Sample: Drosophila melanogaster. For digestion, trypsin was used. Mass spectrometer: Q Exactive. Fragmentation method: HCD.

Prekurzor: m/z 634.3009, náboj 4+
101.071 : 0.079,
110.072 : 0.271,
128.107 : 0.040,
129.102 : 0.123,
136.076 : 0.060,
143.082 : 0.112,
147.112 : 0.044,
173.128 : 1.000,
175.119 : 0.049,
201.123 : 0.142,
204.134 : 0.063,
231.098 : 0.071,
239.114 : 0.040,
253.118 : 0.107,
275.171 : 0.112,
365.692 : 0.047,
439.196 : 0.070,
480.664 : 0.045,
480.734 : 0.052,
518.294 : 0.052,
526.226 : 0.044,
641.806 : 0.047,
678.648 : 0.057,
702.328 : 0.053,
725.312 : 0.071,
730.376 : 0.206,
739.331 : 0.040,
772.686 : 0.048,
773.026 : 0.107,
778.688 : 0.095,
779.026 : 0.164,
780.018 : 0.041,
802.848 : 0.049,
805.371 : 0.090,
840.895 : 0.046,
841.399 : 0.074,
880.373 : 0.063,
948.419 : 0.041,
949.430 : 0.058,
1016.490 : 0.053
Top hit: SITEAHSQAPETHESAQPDKDAGK 90%
Chemical formula: C104H164N32O42
Share of listed intensity explained: 72%
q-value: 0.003
Protein match: Protein slender lobes (sle, Q8INM3)
Protein's organism: Drosophila melanogaster
Residues the ladder does not order: S1-I2, T3-Q8, P10-T12, H13-E14, S15-Q17, P18-D19, K20-D21
Peak identities:
101.071 : 0.079 [Imm-Q],
110.072 : 0.271 [Imm-H],
128.107 : 0.040 [?],
129.102 : 0.123 [y1-H2O],
136.076 : 0.060 [?],
143.082 : 0.112 [?],
147.112 : 0.044 [y1],
173.128 : 1.000 [a2],
175.119 : 0.049 [?],
201.123 : 0.142 [b2],
204.134 : 0.063 [y2],
231.098 : 0.071 [int. TE],
239.114 : 0.040 [int. TH],
253.118 : 0.107 [?],
275.171 : 0.112 [y3],
365.692 : 0.047 [y7^2],
439.196 : 0.070 [int. TEAH],
480.664 : 0.045 [?],
480.734 : 0.052 [?],
518.294 : 0.052 [y5],
526.226 : 0.044 [?],
641.806 : 0.047 [y12^2],
678.648 : 0.057 [?],
702.328 : 0.053 [?],
725.312 : 0.071 [?],
730.376 : 0.206 [y7],
739.331 : 0.040 [?],
772.686 : 0.048 [?],
773.026 : 0.107 [?],
778.688 : 0.095 [y22^3],
779.026 : 0.164 [y22^3+i],
780.018 : 0.041 [?],
802.848 : 0.049 [?],
805.371 : 0.090 [y15^2],
840.895 : 0.046 [y16^2],
841.399 : 0.074 [y8-NH3],
880.373 : 0.063 [?],
948.419 : 0.041 [?],
949.430 : 0.058 [?],
1016.490 : 0.053 [y10]